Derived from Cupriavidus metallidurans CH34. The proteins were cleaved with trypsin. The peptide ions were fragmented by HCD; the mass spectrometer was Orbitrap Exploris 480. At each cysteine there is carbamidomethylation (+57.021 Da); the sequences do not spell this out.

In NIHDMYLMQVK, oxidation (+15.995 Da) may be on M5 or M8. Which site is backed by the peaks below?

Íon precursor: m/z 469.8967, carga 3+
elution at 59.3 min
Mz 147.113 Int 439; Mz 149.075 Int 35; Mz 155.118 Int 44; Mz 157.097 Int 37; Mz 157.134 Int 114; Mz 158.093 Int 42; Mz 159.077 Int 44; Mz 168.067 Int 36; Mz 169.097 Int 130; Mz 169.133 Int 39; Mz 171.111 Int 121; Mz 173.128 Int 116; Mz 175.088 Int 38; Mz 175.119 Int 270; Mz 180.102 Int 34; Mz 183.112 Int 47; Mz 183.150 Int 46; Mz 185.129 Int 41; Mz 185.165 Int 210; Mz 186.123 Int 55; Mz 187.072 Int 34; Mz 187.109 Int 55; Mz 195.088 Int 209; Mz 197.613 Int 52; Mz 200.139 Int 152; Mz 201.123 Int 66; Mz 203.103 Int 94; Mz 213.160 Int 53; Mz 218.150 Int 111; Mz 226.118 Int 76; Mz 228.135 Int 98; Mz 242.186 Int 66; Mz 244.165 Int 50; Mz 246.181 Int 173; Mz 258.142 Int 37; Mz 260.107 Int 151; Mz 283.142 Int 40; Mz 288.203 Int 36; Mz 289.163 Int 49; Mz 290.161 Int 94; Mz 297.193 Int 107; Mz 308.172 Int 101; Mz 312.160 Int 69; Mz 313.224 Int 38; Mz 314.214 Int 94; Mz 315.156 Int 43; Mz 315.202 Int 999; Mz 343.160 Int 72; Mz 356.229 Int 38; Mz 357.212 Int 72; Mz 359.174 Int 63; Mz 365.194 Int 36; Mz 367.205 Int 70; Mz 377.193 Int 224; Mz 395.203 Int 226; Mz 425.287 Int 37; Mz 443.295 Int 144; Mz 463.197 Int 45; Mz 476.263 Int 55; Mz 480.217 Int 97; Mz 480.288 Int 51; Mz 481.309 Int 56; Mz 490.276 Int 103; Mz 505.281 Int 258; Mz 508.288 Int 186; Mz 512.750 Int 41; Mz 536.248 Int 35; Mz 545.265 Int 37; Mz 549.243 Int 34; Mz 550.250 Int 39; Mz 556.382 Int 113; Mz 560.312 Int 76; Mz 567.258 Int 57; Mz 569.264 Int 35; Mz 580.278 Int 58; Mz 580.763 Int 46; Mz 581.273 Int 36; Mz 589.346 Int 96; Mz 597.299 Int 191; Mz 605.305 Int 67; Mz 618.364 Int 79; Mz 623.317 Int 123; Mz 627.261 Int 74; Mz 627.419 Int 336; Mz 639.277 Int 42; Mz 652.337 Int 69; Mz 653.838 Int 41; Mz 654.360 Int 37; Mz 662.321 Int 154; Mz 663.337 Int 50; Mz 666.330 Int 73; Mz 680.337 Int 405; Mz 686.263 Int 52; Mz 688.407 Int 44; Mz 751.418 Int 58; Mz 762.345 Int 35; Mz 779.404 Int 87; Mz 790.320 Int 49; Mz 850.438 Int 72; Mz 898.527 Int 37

Localized to M5: NIHDM[Oxidation]YLMQVK. M5 fits y4 at 505.281, y5 at 618.364 and b5 at 627.261; the alternative, M8, fails to.

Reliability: 99%
What each peak is:
147.113: y1
505.281: y4
246.181: y2
200.139: a2
228.135: b2
480.217: b4
618.364: y5
627.261: b5
357.212: y3-NH3
790.320: b6
463.197: b4-NH3
356.229: y3-H2O
365.194: b3
Apparently also in the isolation window: HGLSLDGVALKPAK (3+), giving b2 195.088, y2 218.150, b3 308.172, y3 315.202, b4 395.203, b5 508.288, y5 556.382, b6 623.317, y6 627.419, b7 680.337, b8 779.404, b9 850.438